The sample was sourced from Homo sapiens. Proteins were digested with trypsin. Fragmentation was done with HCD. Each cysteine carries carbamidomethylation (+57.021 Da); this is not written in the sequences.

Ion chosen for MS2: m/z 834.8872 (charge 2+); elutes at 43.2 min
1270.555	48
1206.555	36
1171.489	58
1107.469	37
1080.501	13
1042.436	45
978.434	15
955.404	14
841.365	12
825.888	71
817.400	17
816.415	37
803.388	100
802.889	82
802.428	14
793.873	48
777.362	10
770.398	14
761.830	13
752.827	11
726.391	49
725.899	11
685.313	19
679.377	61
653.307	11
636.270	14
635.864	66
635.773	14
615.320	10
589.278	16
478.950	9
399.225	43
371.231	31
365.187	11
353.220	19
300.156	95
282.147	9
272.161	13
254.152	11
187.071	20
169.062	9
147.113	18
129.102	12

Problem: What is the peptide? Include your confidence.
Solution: EGIVVESNHDSHM[Oxidation]AK (confidence 99%)

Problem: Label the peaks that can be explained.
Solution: 129.102 y(1)-H2O | 147.113 y(1) | 169.062 b(2)-H2O | 187.071 b(2) | 272.161 a(3) | 282.147 b(3)-H2O | 300.156 b(3) | 365.187 y(3) | 371.231 a(4) | 399.225 b(4) | 589.278 y(5) | 635.773 y(11)^2+ | 636.270 y(11)^2+ isotope | 685.313 y(12)^2+ | 752.827 b(14)-H2O^2+ | 761.830 b(14)^2+ | 777.362 y(7)-CH4SO | 802.889 parent-CH4SO^2+ | 803.388 parent-CH4SO^2+ isotope | 825.888 parent-H2O^2+ | 841.365 y(7) | 955.404 y(8) | 978.434 y(9)-CH4SO | 1042.436 y(9) | 1080.501 b(10) | 1171.489 y(10) | 1206.555 y(11)-CH4SO | 1270.555 y(11)

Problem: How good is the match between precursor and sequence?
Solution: Compared with the calculated m/z (834.8859), the error amounts to +1.5 ppm.